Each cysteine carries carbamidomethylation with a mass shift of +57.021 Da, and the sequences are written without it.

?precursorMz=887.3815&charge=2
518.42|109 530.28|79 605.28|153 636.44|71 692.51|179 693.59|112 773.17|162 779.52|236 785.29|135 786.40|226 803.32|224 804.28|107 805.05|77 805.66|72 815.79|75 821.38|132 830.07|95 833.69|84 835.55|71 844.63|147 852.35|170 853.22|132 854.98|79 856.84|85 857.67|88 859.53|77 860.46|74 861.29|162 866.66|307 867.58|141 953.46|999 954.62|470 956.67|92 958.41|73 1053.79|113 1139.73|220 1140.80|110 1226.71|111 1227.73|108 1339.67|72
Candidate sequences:
#1 DNCSASSVSSSSSTLER - 0.99
Molecular formula: C66H112N22O33S | Calculated monoisotopic mass: 1772.7483 Da | Precursor mass error: +0.1 ppm | Share of listed intensity explained: 62% | Cleavages seen: 9 of 16 | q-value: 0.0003 | Protein's organism: Homo sapiens | Observed mass: 1772.748 Da | Residues whose order the peaks leave open: C3-A5, S7-V8, T14-R17
Identified fragments:
518.42|109[y4] 530.28|79[b5-H2O] 605.28|153[none] 636.44|71[none] 692.51|179[y6] 693.59|112[none] 773.17|162[y15(2+)] 779.52|236[y7] 785.29|135[none] 786.40|226[none] 803.32|224[b8-H2O] 804.28|107[b8-H2O 13C] 805.05|77[none] 805.66|72[none] 815.79|75[none] 821.38|132[b8] 830.07|95[y16(2+)] 833.69|84[none] 835.55|71[none] 844.63|147[none] 852.35|170[none] 853.22|132[none] 854.98|79[none] 856.84|85[none] 857.67|88[none] 859.53|77[none] 860.46|74[none] 861.29|162[none] 866.66|307[y8] 867.58|141[y8 13C] 953.46|999[y9] 954.62|470[y9 13C] 956.67|92[none] 958.41|73[none] 1053.79|113[none] 1139.73|220[y11] 1140.80|110[y11 13C] 1226.71|111[y12] 1227.73|108[y12 13C] 1339.67|72[b14-H2O]

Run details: The sample was obtained from Homo sapiens. Sample details: strain: 38HK (HPV38 E6/E7-transformed keratinocytes); material: nuclear protein extract; extract: tandem affinity purification (IgG then calmodulin). Proteolysis: trypsin. Data were collected with CID fragmentation on LTQ Orbitrap Elite. MS2 resolution: low (0.5 m/z tolerance).